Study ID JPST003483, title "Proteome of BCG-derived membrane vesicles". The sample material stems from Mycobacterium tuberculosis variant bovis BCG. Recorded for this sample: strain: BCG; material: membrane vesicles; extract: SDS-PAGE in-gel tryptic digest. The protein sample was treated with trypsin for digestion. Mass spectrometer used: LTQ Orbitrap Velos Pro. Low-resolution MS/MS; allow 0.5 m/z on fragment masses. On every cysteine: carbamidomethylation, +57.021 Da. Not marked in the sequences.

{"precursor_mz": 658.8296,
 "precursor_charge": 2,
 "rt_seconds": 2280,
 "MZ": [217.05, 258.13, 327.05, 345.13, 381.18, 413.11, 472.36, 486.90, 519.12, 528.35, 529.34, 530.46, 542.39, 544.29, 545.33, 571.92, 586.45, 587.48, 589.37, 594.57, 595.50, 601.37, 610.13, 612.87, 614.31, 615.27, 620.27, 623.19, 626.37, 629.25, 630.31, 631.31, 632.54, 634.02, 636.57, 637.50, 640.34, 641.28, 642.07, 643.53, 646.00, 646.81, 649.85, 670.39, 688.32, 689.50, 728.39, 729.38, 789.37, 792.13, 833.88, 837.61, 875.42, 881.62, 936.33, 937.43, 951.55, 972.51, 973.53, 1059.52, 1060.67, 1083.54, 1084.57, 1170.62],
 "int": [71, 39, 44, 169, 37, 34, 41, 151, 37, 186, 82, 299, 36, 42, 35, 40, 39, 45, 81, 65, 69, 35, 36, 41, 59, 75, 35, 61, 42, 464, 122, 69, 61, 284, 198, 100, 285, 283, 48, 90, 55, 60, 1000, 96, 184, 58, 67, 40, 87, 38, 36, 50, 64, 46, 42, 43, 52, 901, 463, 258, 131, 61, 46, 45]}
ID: AGESPFVTFFSK
Confidence: 0.99
Competing matches: none found
Elemental formula: C63H89N13O18; Backbone bonds with an ion: 8 of 11
What each peak is: 381.18 y3 +FSK; 528.35 y4 +F; 629.25 y5 +T; 728.39 y6 +V; 875.42 y7 +F; 972.51 y8 +P; 486.90 y8²⁺; 1059.52 y9 +S; 530.46 y9²⁺; 258.13 b3 +AGE; 345.13 b4 +S; 589.37 b6 +PF; 688.32 b7 +V; 789.37 b8 +T; 936.33 b9 +F; 1083.54 b10 +F; 217.05 y2-NH3; 327.05 b4-H2O; 670.39 b7-H2O; 649.85 precursor-H2O²⁺; 529.34 y4 isotope; 630.31 y5 isotope; 689.50 b7 isotope; 729.38 y6 isotope; 973.53 y8 isotope; 1060.67 y9 isotope; 1084.57 b10 isotope